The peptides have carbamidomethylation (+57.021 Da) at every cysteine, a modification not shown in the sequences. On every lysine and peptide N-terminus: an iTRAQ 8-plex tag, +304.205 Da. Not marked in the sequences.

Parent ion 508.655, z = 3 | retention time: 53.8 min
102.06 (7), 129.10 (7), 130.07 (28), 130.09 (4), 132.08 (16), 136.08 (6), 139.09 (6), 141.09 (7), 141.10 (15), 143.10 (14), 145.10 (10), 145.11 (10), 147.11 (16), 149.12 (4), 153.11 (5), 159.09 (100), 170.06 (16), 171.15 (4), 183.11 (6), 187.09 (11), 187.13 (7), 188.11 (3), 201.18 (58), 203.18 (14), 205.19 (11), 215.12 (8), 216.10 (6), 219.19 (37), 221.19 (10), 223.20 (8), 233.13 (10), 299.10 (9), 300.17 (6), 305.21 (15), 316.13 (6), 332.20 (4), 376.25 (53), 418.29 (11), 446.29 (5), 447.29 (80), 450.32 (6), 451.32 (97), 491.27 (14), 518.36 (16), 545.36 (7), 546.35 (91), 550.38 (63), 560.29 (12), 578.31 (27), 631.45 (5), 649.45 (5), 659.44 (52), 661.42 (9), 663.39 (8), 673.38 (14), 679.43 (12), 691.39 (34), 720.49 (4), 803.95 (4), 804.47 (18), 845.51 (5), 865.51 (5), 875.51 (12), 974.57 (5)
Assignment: ADSLLAVVK, 99%
Explained intensity: 32%; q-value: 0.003; Measured neutral mass: 1522.943 Da; Order taken from the database: none
Fragment ions: 305.21 [intact tag], 376.25 [b1], 451.32 [y1], 491.27 [b2], 550.38 [y2], 560.29 [b3-H2O], 578.31 [b3], 631.45 [y3-H2O], 649.45 [y3], 663.39 [a4], 673.38 [b4-H2O], 691.39 [b4], 720.49 [y4], 804.47 [b5], 875.51 [b6]
Probable second peptide in the scan: AAVLWEVK (3+), giving 447.29 [b2], 546.35 [b3], 659.44 [b4], 679.43 [y3], 845.51 [b5], 865.51 [y4]

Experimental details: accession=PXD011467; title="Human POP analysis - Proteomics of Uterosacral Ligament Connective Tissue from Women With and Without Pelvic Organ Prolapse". Taxonomy: Homo sapiens. Sample conditions: material: uterosacral ligament connective tissue. The digest was prepared with trypsin. Instrument for these spectra: Q Exactive.